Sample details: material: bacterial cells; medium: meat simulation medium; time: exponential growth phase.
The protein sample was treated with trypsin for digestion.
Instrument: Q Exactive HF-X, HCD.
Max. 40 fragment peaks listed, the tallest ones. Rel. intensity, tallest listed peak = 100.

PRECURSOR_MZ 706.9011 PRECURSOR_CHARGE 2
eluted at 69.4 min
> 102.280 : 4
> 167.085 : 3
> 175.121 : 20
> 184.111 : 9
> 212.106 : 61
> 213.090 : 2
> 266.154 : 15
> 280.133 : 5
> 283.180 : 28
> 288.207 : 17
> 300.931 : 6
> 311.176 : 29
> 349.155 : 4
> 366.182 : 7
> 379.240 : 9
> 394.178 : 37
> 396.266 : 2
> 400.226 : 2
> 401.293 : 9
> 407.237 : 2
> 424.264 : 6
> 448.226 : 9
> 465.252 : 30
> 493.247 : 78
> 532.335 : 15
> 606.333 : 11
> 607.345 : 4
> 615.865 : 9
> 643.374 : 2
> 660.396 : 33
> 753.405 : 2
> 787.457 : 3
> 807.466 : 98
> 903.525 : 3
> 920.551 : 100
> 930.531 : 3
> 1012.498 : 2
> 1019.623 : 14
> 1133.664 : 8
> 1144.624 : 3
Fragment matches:
y7	920.551
y6	807.466
b5	493.247
int(PN)	212.106
b4	394.178
y5	660.396
a5	465.252
int(PNV)	311.176
y1	175.121
y2	288.207
y4	532.335
y8	1019.623
b6	606.333
y3	401.293
int(PN-CO)	184.111
y10(2+)	615.865
y9	1133.664
a4	366.182
int(PNVL)	424.264
b3	280.133
y10-NH3(2+)	607.345
y7-NH3	903.525
b7	753.405
y5-NH3	643.374
b9	1012.498
Peptide call: (pyro)-QAPNVLFQMLLR 99%
Modifications: cyclisation to pyroglutamate on the N-terminus
Mass error: +16.3 ppm
Bond coverage: 10 of 11